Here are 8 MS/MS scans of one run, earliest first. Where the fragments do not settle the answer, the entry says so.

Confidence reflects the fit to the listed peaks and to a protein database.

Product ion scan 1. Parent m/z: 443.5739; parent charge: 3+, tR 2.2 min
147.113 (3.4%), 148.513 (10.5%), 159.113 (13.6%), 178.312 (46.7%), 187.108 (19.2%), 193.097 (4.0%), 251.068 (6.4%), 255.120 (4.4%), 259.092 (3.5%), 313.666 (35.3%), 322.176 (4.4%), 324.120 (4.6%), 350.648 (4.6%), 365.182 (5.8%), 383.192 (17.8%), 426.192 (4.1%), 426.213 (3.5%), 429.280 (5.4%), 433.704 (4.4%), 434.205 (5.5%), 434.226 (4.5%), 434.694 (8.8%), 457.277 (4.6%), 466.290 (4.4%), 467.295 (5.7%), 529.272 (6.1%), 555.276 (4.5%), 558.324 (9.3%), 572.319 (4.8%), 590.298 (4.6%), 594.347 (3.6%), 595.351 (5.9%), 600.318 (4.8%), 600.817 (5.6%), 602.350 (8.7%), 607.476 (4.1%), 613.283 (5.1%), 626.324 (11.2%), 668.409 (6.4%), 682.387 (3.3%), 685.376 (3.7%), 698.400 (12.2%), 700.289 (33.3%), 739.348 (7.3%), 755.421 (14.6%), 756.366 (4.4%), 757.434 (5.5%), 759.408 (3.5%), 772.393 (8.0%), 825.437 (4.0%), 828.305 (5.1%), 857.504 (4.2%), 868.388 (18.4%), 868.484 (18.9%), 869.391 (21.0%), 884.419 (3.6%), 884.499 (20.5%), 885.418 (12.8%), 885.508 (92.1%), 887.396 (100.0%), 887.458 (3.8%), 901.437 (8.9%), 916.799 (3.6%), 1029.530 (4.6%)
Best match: SPVKEEAKSPEK (confidence 90%)
Modified residues: none; Precursor mass error: +1.1 ppm; Explained intensity: 11%; Bond coverage: 7 of 11; Source protein: Neurofilament heavy polypeptide (NEFH, P12036)
Peak assignments: y(1) = 147.113, y(3) 2+ = 187.108, z(6) 2+ = 322.176, c(4) = 429.280, c(5) = 558.324, z(5) = 572.319, c(11) 2+ = 600.318, c(11) 2+ isotope = 600.817, z(7) = 772.393, z(8) = 901.437, z(9) = 1029.530

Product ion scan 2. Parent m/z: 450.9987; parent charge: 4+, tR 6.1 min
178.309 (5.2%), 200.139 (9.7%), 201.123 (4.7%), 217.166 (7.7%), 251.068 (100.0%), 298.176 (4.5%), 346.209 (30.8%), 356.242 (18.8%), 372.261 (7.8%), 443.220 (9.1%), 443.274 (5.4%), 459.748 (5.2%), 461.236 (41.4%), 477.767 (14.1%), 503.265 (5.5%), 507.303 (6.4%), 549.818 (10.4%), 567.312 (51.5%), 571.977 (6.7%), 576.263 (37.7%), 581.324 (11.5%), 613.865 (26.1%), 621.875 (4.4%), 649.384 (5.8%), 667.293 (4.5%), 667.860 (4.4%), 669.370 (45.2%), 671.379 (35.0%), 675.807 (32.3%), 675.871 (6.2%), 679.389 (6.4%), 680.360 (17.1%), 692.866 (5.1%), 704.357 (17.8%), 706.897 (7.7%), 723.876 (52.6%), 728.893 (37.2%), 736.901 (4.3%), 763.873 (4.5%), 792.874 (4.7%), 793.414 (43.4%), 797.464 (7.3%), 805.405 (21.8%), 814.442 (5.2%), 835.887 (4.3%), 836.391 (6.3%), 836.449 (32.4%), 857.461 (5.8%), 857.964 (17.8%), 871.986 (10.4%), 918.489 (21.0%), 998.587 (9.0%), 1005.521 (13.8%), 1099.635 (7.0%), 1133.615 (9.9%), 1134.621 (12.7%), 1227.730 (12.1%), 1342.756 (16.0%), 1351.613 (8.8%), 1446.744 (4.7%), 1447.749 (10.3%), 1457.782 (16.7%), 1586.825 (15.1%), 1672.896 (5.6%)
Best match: AKEDDKTLSKEPSKPK (confidence 99%)
Modified residues: none; Precursor mass error: +1.6 ppm; Explained intensity: 72%; Bond coverage: 13 of 15; Source protein: Neurofilament heavy polypeptide (NEFH, P12036); Residues: 975-990
Peak assignments: b(2) = 200.139, internal LS = 201.123, c(2) = 217.166, c(3) = 346.209, z(3) = 356.242, y(3) = 372.261, z(4) = 443.274, c(8) 2+ = 459.748, c(4) = 461.236, c(9) 2+ = 503.265, y(9) 2+ = 507.303, z(10) 2+ = 549.818, c(10) 2+ = 567.312, z(15) 3+ = 571.977, c(5) = 576.263, z(11) 2+ = 613.865, y(11) 2+ = 621.875, z(6) = 669.370, z(12) 2+ = 671.379, y(12) 2+ = 679.389, c(12) 2+ = 680.360, c(6) = 704.357, c(13) 2+ = 723.876, z(13) 2+ = 728.893, y(13) 2+ = 736.901, z(14) 2+ = 793.414, z(7) = 797.464, c(7) = 805.405, c(15) 2+ = 836.449, z(15) 2+ = 857.461, c(8) = 918.489, z(9)+H = 998.587, c(9) = 1005.521, z(10)+H = 1099.635, c(10) = 1133.615, c(10) isotope = 1134.621, z(11)+H = 1227.730, z(12)+H = 1342.756, c(13) = 1446.744, z(13)+H = 1457.782, z(14)+H = 1586.825

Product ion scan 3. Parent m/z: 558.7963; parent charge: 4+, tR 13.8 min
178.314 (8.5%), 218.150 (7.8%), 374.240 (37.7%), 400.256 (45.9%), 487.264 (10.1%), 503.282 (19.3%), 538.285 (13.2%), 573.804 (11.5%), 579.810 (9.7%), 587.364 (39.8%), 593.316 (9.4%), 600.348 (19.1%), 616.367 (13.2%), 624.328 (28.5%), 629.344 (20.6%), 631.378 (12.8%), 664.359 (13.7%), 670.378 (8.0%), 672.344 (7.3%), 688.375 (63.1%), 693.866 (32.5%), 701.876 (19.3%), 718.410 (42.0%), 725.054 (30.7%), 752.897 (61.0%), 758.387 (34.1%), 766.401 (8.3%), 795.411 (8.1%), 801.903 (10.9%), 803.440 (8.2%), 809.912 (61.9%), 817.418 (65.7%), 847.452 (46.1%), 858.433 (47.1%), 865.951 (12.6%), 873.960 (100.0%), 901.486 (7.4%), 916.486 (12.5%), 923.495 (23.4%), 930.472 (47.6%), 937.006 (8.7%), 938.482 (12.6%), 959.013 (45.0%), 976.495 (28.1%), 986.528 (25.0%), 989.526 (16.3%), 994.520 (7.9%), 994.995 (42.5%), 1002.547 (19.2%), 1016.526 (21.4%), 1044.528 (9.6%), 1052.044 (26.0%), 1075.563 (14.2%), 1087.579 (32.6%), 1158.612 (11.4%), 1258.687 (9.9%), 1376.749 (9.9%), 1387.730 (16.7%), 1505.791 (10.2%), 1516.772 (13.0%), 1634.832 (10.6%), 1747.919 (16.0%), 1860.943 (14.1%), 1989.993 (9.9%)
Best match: KVEEKSEEVATKEELVADAK (confidence 99%)
Modified residues: none; Precursor mass error: +1.3 ppm; Explained intensity: 85%; Bond coverage: 19 of 19; Source protein: Neurofilament medium polypeptide (NEFM, P07197); Residues: 587-606
Peak assignments: y(2) = 218.150, c(3) = 374.240, internal VATK = 400.256, z(5) = 487.264, y(5) = 503.282, c(9) 2+ = 538.285, c(10) 2+ = 573.804, z(11) 2+ = 579.810, z(6) = 600.348, y(6) = 616.367, c(11) 2+ = 624.328, z(12) 2+ = 629.344, c(5) = 631.378, b(18) 3+ = 672.344, c(12) 2+ = 688.375, z(13) 2+ = 693.866, y(13) 2+ = 701.876, c(6) = 718.410, c(13) 2+ = 752.897, z(14) 2+ = 758.387, y(14) 2+ = 766.401, z(15) 2+ = 801.903, y(15) 2+ = 809.912, c(14) 2+ = 817.418, c(7) = 847.452, z(8) = 858.433, z(16) 2+ = 865.951, y(16) 2+ = 873.960, c(16) 2+ = 923.495, z(17) 2+ = 930.472, y(17) 2+ = 938.482, c(17) 2+ = 959.013, c(8) = 976.495, z(9) = 986.528, z(18) 2+ = 994.995, y(9) = 1002.547, c(18) 2+ = 1016.526, z(19) 2+ = 1044.528, c(19) 2+ = 1052.044, c(9) = 1075.563, z(10) = 1087.579, z(11) = 1158.612, z(12)+H = 1258.687, z(13)+H = 1387.730, z(14)+H = 1516.772, z(17)+H = 1860.943, z(18)+H = 1989.993

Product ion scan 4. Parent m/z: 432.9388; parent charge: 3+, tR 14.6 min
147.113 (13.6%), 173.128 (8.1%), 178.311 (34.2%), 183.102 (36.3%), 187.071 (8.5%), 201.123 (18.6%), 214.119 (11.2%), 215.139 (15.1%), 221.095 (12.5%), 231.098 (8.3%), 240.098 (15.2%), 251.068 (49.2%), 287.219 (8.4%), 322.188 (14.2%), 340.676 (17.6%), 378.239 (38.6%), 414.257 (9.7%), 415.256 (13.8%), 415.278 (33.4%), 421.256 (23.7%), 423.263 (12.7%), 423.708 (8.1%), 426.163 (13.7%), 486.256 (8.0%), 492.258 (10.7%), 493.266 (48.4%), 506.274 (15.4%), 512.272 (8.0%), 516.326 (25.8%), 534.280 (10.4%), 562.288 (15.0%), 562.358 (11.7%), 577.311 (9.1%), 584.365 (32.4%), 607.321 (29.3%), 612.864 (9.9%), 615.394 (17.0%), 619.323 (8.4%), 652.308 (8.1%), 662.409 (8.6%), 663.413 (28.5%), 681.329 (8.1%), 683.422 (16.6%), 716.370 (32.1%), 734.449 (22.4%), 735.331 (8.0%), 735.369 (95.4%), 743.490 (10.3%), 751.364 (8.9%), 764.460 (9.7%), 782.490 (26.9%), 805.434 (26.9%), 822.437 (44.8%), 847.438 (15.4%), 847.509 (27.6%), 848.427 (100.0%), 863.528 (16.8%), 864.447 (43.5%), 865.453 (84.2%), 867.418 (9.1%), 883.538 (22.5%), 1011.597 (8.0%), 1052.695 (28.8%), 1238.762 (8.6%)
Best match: RLQTVKLPVDK (confidence 99%)
Modified residues: none; Precursor mass error: +1.6 ppm; Explained intensity: 17%; Bond coverage: 7 of 10; Source protein: Regucalcin (RGN, Q15493); Residues: 234-244
Peak assignments: y(1) = 147.113, c(2) = 287.219, c(3) = 415.278, c(4) = 516.326, c(10) 2+ = 584.365, c(5) = 615.394, z(6) = 683.422, c(6) = 743.490, z(7) = 782.490, z(8) = 883.538, z(9) = 1011.597, c(9) = 1052.695

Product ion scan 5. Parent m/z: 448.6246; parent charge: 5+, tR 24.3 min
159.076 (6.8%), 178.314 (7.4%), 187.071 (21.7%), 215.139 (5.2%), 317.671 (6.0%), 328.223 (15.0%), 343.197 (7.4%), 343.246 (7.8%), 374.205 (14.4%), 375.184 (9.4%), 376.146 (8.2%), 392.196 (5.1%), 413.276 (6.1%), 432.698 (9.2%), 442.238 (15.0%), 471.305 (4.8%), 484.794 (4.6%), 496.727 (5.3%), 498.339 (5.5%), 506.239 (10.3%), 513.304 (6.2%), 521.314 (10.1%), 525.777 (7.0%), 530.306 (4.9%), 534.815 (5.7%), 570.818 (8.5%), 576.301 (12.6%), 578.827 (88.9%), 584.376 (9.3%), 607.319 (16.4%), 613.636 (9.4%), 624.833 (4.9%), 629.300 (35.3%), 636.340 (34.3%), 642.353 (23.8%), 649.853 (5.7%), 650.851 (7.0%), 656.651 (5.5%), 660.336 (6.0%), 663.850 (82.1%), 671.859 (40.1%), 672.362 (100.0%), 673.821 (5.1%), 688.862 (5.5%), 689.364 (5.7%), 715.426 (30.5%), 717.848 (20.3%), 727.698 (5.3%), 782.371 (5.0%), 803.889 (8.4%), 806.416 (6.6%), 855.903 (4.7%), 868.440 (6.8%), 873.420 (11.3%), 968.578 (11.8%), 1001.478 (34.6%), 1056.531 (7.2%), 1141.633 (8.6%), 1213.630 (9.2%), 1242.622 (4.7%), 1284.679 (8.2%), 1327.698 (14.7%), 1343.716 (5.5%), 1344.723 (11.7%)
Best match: MDKNKDDQITLDEFKEAAK (confidence 99%)
Modified residues: none; Precursor mass error: +1.3 ppm; Explained intensity: 16%; Bond coverage: 14 of 18; Source protein: Visinin-like protein 1 (VSNL1, P62760); Residues: 158-176
Peak assignments: c(5) 2+ = 317.671, c(6) 2+ = 375.184, c(3) = 392.196, c(7) 2+ = 432.698, c(8) 2+ = 496.727, c(4) = 506.239, y(9) 2+ = 525.777, z(5) = 530.306, y(10) 2+ = 576.301, c(15) 3+ = 613.636, z(11) 2+ = 624.833, c(16) 3+ = 656.651, c(11) 2+ = 660.336, z(12) 2+ = 688.862, z(12) 2+ isotope = 689.364, c(12) 2+ = 717.848, c(13) 2+ = 782.371, z(14) 2+ = 803.889, z(7) = 806.416, c(14) 2+ = 855.903

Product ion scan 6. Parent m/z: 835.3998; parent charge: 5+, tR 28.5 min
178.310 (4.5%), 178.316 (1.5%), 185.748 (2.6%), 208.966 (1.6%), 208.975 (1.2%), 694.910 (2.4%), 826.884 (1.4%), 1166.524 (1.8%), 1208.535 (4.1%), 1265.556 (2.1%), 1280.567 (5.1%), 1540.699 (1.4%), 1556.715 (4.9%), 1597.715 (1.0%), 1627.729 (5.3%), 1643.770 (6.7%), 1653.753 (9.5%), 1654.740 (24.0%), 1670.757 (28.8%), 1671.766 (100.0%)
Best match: KHEEVSQFKEEGDASEDSPLSSASSQAVTPDEQPTLGKK (confidence 60%); or other (confidence 40%)
Peak assignments: b(14)-NH3 = 1597.715

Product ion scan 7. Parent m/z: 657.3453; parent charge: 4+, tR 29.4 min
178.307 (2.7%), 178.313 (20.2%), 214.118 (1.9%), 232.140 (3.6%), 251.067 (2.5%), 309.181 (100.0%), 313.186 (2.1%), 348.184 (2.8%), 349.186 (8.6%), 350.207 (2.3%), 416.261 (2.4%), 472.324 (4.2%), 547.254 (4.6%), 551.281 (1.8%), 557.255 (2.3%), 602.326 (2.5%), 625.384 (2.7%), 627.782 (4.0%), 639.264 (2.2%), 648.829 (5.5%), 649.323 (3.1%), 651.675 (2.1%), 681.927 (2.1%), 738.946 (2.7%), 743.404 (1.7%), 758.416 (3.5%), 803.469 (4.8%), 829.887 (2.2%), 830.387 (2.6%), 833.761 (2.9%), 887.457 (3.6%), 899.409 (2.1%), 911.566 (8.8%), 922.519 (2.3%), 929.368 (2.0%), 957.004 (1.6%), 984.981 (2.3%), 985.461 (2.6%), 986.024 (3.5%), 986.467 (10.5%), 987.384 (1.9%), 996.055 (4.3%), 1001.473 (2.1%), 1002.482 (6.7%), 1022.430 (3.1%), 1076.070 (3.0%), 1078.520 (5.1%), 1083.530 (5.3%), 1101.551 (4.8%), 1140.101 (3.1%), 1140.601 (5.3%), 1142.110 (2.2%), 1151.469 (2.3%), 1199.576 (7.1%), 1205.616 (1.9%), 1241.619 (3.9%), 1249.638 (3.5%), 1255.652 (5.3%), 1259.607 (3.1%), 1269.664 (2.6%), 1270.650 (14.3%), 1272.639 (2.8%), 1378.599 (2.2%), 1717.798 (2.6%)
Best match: KTPKSPVGVQPILNEHTFC[+57.0215]AGMSK (confidence 99%)
Modified residues: carbamidomethylation on C19; Precursor mass error: +4.3 ppm; Explained intensity: 20%; Bond coverage: 12 of 23; Source protein: Haptoglobin (HP, P00738); Residues: 322-345
Peak assignments: c(4) = 472.324, c(12) 2+ = 625.384, c(13) 2+ = 681.927, c(14) 2+ = 738.946, c(15) 2+ = 803.469, c(9) = 911.566, c(17) 2+ = 922.519, c(18) 2+ = 996.055, z(9) = 1022.430, c(19) 2+ = 1076.070, z(20) 2+ = 1078.520, c(21) 2+ = 1140.101, c(21) 2+ isotope = 1140.601, z(10) = 1151.469, c(22) 2+ = 1205.616, z(23) 2+ = 1241.619, y(23) 2+ = 1249.638, z(12) = 1378.599, z(15)+H = 1717.798
Apparently also in the isolation window: VNVDEVGGEALGR [z=2] - b(2) = 214.118, y(2) = 232.140, b(3) = 313.186, y(4) = 416.261, b(5) = 557.255, y(6) = 602.326, y(8) = 758.416, y(9) = 887.457, b(9) = 899.409, y(10) = 1002.482, b(11) = 1083.530, y(11) = 1101.551

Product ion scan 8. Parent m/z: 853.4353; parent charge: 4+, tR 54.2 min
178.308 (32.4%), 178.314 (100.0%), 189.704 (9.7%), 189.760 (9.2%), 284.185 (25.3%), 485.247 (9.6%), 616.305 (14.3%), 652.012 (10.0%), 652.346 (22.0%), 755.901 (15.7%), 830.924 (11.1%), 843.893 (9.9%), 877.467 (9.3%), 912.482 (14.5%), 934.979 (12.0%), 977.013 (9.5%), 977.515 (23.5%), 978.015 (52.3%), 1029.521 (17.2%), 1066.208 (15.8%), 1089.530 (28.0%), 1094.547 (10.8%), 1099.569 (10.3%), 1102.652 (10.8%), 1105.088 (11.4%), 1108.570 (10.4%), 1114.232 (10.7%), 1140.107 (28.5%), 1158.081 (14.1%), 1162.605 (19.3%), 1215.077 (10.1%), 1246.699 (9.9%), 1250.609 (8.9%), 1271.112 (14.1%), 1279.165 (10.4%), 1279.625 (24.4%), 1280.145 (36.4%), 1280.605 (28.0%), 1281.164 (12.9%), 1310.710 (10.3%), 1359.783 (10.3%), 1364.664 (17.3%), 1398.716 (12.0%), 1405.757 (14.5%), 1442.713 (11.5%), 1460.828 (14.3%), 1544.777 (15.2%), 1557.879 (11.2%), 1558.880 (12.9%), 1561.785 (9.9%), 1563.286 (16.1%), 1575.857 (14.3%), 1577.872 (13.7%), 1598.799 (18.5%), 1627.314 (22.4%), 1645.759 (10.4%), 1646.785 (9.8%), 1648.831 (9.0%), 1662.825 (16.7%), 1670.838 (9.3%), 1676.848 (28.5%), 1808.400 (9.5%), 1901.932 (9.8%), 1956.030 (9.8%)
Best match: AQAEAQQPTFDALRDELRGAQEVGERLQQR (confidence 90%)
Modified residues: none; Precursor mass error: +1.0 ppm; Explained intensity: 18%; Bond coverage: 9 of 29; Source protein: Plectin (PLEC, Q15149); Residues: 1274-1303
Peak assignments: c(6) = 616.305, z(13) 2+ = 755.901, c(18) 2+ = 1029.521, c(10) = 1089.530, c(25) 2+ = 1364.664, z(24) 2+ = 1398.716, c(26) 2+ = 1442.713, c(14) = 1544.777, y(27)-H2O 2+ = 1561.785, c(28) 2+ = 1563.286, c(29) 2+ = 1627.314, c(17) = 1901.932

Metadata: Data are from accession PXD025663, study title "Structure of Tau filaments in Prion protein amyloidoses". This sample is of Homo sapiens origin. Experimental condition: material: frontal cortex; clinical group: Alzheimer disease; extract: sarkosyl-insoluble Tau fraction. Peptides were produced with trypsin as the protease. The spectra come from Orbitrap Fusion Lumos, and fragmentation was by EThcD.